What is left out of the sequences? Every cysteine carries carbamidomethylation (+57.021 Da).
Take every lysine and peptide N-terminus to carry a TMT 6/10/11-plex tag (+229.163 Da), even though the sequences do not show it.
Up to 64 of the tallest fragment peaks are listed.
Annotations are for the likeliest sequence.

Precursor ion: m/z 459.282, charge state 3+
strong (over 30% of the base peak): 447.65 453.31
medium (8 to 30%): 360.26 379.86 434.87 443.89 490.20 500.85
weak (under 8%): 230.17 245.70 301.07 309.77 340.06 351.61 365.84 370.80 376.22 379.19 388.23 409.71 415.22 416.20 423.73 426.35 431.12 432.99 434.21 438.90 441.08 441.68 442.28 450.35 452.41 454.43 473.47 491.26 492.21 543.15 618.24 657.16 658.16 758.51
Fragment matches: 376.22 is y1, 490.20 is y2, 309.77 is y3 2+, 360.26 is y4 2+, 657.16 is b4, 758.51 is b5, 379.86 is b5 2+, 443.89 is b6 2+, 500.85 is b7 2+, 370.80 is b5-H2O 2+, 434.87 is b6-H2O 2+, 453.31 is precursor-H2O 3+, 491.26 is y2 isotope, 658.16 is b4 isotope
Suggested sequence: LSINTQNK
Estimated confidence: 99%
Calculated monoisotopic mass: 1374.8237 Da
Matched intensity: 70%
Cleavages seen: 4 of 7
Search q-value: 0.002
Species: Bos taurus
Observed mass: 1374.824 Da
Residues the ladder does not order: L1-N4

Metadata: The biological source of the sample is Mus musculus. Protease for the digest: trypsin. Which fragmentation method? CID. The fragment scans are low resolution (about ±0.5 m/z).